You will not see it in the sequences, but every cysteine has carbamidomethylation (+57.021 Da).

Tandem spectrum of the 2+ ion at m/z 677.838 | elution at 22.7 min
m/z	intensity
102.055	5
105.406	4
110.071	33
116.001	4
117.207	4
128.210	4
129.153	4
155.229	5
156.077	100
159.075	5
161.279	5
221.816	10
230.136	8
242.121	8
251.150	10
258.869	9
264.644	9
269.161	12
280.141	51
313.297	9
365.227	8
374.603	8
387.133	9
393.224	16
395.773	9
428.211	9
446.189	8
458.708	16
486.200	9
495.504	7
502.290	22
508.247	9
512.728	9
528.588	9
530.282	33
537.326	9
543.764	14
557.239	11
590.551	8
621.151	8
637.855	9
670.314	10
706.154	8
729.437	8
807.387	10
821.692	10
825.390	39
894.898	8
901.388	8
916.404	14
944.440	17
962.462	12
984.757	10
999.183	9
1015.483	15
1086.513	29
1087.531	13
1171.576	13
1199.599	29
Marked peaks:
m/z 102.055: imm. E
m/z 110.071: imm. H
m/z 156.077: y1
m/z 251.150: y2-H2O
m/z 269.161: y2
m/z 280.141: b3
m/z 365.227: a4
m/z 387.133: int PCE
m/z 393.224: b4
m/z 458.708: b8 2+
m/z 486.200: int PCEV
m/z 502.290: a5
m/z 508.247: b9 2+
m/z 530.282: b5
m/z 543.764: b10 2+
m/z 557.239: int PCEVA
m/z 807.387: y7-H2O
m/z 825.390: y7
m/z 916.404: b8
m/z 944.440: y8-H2O
m/z 962.462: y8
m/z 1015.483: b9
m/z 1086.513: b10
m/z 1199.599: b11
Proposed peptide: AAHLHPCEVALH (99%)
Modified residues: only the fixed ones
Theoretical neutral mass: 1353.6612 Da
Bonds covered: 7 of 11
Residues the ladder does not order: A1-H3, P6-E8

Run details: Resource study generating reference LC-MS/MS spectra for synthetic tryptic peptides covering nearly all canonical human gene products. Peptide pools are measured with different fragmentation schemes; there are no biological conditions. The method of fragmentation was HCD. These are synthetic peptides, not a digest.